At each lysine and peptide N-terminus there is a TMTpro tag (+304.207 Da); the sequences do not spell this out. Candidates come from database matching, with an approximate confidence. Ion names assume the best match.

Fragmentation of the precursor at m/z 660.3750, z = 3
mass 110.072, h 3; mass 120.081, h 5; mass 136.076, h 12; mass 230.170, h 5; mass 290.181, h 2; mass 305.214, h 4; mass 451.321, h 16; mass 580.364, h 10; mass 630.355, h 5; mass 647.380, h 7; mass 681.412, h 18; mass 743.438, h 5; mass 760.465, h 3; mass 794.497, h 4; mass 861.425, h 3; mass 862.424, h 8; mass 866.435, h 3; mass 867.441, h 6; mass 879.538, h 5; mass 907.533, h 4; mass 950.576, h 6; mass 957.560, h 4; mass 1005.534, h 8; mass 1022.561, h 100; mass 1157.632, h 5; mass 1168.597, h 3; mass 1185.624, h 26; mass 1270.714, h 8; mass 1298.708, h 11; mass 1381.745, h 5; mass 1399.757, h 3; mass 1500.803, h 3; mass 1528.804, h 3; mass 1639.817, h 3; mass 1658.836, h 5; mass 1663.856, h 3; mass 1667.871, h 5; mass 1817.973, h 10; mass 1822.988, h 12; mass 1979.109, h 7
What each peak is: y1 (451.321); y2 (580.364); y3 (681.412); y4 (794.497); y5 (957.560); b3 (647.380); b4 (760.465); b5 (907.533); b6 (1022.561); b7 (1185.624); b8 (1298.708); b9 (1399.757); b10 (1528.804); y10-H2O (1500.803); b3-NH3 (630.355); b4-NH3 (743.438); b6-NH3 (1005.534); b7-NH3 (1168.597); b9-H2O (1381.745); a5 (879.538); a7 (1157.632); a8 (1270.714); precursor (1979.109); imm F (120.081); imm Y (136.076); whole tag (305.214)
Proposed sequence: RGELFDYLTEK
Probability: 99%
Next best: none
Modified residues: only the fixed ones
Mass error: +0.6 ppm
Cleavages seen: 8 of 10
Protein: Phosphorylase b kinase gamma catalytic chain, skeletal muscle/heart isoform (PHKG1, Q16816)
Residues: 109-119
Organism: Homo sapiens

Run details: The sample was prepared from Homo sapiens. Enzymatic digestion was performed using trypsin. The experiment used Q Exactive HF-X as its mass spectrometer. Note that fragments of known charge are reported as if singly charged.